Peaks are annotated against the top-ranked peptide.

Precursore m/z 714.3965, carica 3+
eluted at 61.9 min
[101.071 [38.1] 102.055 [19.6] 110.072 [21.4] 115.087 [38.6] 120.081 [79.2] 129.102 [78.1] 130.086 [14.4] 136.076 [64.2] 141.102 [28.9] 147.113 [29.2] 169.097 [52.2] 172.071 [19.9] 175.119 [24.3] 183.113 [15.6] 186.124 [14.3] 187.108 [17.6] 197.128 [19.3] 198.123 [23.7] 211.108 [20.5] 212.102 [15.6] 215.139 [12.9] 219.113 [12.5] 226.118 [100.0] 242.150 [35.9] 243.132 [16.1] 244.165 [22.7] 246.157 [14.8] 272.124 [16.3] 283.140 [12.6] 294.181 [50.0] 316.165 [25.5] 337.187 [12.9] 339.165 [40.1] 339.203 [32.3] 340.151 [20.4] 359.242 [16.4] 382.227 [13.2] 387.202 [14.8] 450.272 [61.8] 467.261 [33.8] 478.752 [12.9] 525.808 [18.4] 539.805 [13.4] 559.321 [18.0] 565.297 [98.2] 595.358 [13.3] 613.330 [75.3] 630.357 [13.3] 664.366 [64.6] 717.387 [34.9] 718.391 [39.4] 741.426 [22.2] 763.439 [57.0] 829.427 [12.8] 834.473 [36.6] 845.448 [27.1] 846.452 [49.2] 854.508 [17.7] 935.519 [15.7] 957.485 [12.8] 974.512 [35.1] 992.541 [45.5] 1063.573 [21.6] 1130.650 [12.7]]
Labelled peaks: 147.11 -> y1 | 294.18 -> y2 | 197.13 -> y3++ | 450.27 -> y4 | 565.30 -> y5 | 664.37 -> y6 | 834.47 -> y8 | 935.52 -> y9 | 992.54 -> y10 | 1063.57 -> y11 | 226.12 -> b2 | 339.20 -> b3 | 467.26 -> b4 | 595.36 -> b5 | 763.44 -> b7 | 382.23 -> b7++ | 539.81 -> b10++ | 846.45 -> b17++ | 129.10 -> y1-H2O | 130.09 -> y1-NH3 | 198.12 -> a2 | 141.10 -> internal PA-CO | 169.10 -> internal PA | 219.11 -> internal AF | 242.15 -> internal QL | 272.12 -> internal VN(deam)G | 316.17 -> internal PAF | 337.19 -> internal PAPA | 387.20 -> internal APAF | 101.07 -> imm Q | 120.08 -> imm F
Peptide: PQLQKPAPAFAGTAVVN(deam)GVFK
Reliability: 0.99
Other contenders: none
Mods: deamidation on N17
Chemical formula: C100H157N25O27
Calculated monoisotopic mass: 2140.1681 Da
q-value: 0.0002
Precursor neutral mass: 2140.168 Da
Residues the ladder does not order: P1-Q2, P6-A7, P8-F10, A14-V15

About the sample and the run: The sample under study is from Drosophila melanogaster. The digestion used trypsin. Spectra were recorded on Q Exactive using HCD fragmentation.